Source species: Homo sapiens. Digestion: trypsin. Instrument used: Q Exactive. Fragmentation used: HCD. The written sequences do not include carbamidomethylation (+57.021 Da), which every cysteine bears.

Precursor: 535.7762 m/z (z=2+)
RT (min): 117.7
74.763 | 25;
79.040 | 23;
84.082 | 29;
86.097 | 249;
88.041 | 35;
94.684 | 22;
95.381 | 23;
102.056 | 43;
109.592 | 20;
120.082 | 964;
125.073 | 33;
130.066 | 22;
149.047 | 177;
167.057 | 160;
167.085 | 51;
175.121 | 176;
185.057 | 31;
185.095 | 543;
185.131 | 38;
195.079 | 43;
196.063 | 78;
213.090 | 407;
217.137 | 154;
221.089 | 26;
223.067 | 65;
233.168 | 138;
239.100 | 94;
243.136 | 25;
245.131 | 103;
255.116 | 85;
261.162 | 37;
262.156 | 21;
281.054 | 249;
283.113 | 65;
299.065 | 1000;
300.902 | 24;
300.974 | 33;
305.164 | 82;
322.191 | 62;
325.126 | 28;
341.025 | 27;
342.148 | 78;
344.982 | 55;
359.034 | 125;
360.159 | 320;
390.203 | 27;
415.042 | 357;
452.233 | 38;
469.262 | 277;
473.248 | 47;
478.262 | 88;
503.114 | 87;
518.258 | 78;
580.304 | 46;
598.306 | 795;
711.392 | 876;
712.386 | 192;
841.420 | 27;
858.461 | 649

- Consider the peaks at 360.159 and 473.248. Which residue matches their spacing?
  A residue mass of 113.084, that of leucine or isoleucine (L/I), matches the observed gap of 113.089.

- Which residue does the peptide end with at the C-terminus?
  Arginine, R.

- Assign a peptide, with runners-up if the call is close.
  * DPFLEFFR [very high]

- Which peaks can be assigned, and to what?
  120.08 → immonium F
711.39 → y5
598.31 → y4
858.46 → y6
185.10 → a2
213.09 → b2
360.16 → b3
469.26 → y3
86.10 → immonium L/I
175.12 → y1
217.14 → int PF-CO
233.17 → int FL-CO
245.13 → int PF
478.26 → y7++
305.16 → y2-NH3
342.15 → b3-H2O
322.19 → y2
473.25 → b4
195.08 → b2-H2O
102.06 → immonium E
452.23 → y3-NH3
261.16 → int FL
88.04 → a1
243.14 → int LE

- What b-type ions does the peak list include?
  b2, b3 and b4.

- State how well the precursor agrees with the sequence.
  The deviation from the calculated m/z of 535.7689 is +13.6 ppm.

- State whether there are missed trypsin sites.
  None.

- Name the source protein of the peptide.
  Copine-1 (CPNE1, Q99829), residues 159 to 166.